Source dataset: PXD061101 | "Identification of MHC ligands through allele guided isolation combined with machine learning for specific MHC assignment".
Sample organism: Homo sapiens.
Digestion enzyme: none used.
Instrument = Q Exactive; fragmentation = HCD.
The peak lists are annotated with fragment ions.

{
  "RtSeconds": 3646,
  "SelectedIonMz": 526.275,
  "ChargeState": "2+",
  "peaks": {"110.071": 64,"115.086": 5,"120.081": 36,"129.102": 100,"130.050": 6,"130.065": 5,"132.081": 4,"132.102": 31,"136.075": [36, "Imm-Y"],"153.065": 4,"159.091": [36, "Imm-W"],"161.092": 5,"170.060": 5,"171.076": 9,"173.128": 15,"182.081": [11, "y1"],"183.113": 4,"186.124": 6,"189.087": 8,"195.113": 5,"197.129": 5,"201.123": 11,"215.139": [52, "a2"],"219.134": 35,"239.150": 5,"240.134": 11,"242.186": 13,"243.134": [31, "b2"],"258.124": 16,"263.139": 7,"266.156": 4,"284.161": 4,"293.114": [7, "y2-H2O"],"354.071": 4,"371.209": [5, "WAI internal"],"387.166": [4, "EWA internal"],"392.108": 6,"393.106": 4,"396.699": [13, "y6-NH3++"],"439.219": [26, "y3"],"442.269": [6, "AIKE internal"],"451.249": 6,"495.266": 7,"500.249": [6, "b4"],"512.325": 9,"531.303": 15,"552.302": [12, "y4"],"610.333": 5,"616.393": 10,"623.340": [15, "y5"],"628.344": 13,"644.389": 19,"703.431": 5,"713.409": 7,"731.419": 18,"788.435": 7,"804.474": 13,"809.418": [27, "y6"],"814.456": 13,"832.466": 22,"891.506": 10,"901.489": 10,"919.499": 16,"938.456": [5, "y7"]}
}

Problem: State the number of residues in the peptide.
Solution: It contains 8 residues.

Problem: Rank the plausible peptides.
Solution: LEWAIKEY (secure, 99%)